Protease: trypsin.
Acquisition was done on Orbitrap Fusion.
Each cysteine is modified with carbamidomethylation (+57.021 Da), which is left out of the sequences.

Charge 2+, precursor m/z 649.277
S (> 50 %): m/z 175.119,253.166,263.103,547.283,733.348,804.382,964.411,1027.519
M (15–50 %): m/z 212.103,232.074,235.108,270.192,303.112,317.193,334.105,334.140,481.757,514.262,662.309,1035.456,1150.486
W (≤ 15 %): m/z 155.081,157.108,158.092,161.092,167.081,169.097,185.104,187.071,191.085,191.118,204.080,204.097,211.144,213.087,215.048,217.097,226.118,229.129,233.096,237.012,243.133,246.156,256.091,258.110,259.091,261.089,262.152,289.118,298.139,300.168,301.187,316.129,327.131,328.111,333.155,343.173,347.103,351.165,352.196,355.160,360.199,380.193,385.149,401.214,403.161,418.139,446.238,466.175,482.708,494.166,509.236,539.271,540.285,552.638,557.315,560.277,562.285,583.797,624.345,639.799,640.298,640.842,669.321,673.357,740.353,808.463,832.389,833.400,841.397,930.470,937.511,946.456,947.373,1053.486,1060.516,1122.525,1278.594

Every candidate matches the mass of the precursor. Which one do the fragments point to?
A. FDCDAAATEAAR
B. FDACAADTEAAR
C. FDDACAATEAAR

B.

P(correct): 99%
Annotated peaks:
157.108 → y1-H2O
158.092 → y1-NH3
175.119 → y1
187.071 → int DA
204.080 → int AC-CO
229.129 → y2-NH3
232.074 → int AC
235.108 → a2
246.156 → y2
258.110 → int AAD
263.103 → b2
300.168 → y3-NH3
303.112 → int ACA
316.129 → b3-H2O
317.193 → y3
334.140 → b3
347.103 → int DAC
418.139 → int DACA
446.238 → y4
466.175 → a4
482.708 → y9²⁺
494.166 → b4
547.283 → y5
662.309 → y6
733.348 → y7
804.382 → y8
964.411 → y9
1035.456 → y10
1150.486 → y11
Looks chimeric with: LRPGAELAENAR (2+, m/z 648.85): b2 270.192, y3 360.199, y5 560.277, b6 624.345, b8 808.463, y9 930.470, b9 937.511, y10 1027.519